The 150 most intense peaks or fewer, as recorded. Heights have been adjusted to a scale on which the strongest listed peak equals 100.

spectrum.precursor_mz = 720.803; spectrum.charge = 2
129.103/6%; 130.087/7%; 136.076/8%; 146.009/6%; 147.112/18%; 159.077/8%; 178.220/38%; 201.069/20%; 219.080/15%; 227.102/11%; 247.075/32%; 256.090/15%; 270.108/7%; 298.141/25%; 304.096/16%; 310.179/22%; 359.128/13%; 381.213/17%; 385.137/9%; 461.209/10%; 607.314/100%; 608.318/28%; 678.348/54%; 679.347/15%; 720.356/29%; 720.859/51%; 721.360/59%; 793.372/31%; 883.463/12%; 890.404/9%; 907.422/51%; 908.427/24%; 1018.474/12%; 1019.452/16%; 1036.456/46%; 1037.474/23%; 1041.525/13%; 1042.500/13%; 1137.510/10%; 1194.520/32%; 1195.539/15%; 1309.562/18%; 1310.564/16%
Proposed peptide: MDGTENDAPEAYK, confident, 99%
Elemental formula: C59H89N15O25S | Calculated monoisotopic mass: 1439.5875 Da | Explained intensity: 65% | Backbone bonds with an ion: 11 of 12 | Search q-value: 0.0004 | Order taken from the database: P9-E10
Identified fragments: 129.103 y1-H2O, 130.087 y1-NH3, 136.076 Imm-Y, 147.112 y1, 159.077 internal-GT, 219.080 a2, 227.102 internal-PE, 247.075 b2, 298.141 internal-APE, 304.096 b3, 310.179 y2, 381.213 y3, 607.314 y5, 608.318 y5 iso1, 678.348 y6, 679.347 y6 iso1, 793.372 y7, 890.404 y8-NH3, 907.422 y8, 908.427 y8 iso1, 1019.452 y9-NH3, 1036.456 y9, 1137.510 y10, 1194.520 y11, 1309.562 y12, 1310.564 y12 iso1

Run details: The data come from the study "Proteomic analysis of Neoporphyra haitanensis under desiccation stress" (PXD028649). Sample organism: Pyropia haitanensis. Sample conditions: material: thalli; treatment: hydrated (control). Peptides were produced with trypsin as the protease. Fragment spectra were generated by HCD and measured on Orbitrap Fusion Lumos.